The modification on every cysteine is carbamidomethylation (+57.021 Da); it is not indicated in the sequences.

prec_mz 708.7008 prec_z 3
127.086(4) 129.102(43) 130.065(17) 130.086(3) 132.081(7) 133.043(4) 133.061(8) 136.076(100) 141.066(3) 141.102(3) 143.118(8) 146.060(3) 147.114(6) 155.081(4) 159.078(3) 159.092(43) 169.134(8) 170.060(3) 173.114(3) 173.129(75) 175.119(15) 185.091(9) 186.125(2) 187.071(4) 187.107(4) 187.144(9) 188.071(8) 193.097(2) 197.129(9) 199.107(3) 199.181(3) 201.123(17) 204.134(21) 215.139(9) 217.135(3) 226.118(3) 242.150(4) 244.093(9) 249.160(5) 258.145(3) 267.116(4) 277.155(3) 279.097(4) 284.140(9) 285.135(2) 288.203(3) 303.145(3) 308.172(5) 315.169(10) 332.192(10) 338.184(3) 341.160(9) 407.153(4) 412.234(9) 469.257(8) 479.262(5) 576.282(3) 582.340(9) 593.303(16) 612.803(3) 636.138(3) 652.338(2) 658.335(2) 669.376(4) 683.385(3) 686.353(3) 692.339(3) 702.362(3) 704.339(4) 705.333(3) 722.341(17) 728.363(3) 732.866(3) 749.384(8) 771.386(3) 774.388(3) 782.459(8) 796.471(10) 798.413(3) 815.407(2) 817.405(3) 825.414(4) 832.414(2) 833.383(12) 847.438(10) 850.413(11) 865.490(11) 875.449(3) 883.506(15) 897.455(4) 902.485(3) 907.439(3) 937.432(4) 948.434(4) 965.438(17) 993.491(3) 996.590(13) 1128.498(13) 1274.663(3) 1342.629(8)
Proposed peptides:
* SLGPWKITIYDQENFQGK, probability 0.99
Modifications: none
Calculated mass: 2123.0688 Da
Precursor error: +5.6 ppm
Matched intensity: 71%
Backbone bonds with an ion: 14 of 17
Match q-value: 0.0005
Protein: Beta-crystallin A3 (CRYBA1, P05813)
Location: 27-44
Taxon: Homo sapiens
Order not fixed by the main ion series: S1-L2, P4-K6
Peak assignments: 147.114 y(1) | 204.134 y(2) | 332.192 y(3) | 479.262 y(4) | 593.303 y(5) | 722.341 y(6) | 850.413 y(7) | 965.438 y(8) | 1128.498 y(9) | 1342.629 y(11) | 728.363 y(12)²⁺ | 201.123 b(2) | 258.145 b(3) | 669.376 b(6) | 782.459 b(7) | 883.506 b(8) | 996.590 b(9) | 1274.663 b(11) | 129.102 y(1)-H2O | 130.086 y(1)-NH3 | 186.125 y(2)-H2O | 187.107 y(2)-NH3 | 315.169 y(3)-NH3 | 576.282 y(5)-NH3 | 704.339 y(6)-H2O | 705.333 y(6)-NH3 | 833.383 y(7)-NH3 | 652.338 b(6)-NH3 | 865.490 b(8)-H2O | 173.129 a(2) | 127.086 GP-CO internal | 155.081 GP internal | 187.144 IT-CO internal | 197.129 IT-H2O internal | 215.139 IT internal | 244.093 DQ internal | 249.160 IY-CO internal | 277.155 IY internal | 279.097 YD internal | 284.140 PW internal | 341.160 GPW internal | 407.153 YDQ internal | 412.234 PWK internal | 469.257 GPWK internal | 136.076 imm. Y | 159.092 imm. W

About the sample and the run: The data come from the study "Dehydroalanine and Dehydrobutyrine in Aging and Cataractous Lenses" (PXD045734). Sample origin: Homo sapiens. For digestion, trypsin was used. Spectra from Q Exactive, fragmentation method HCD.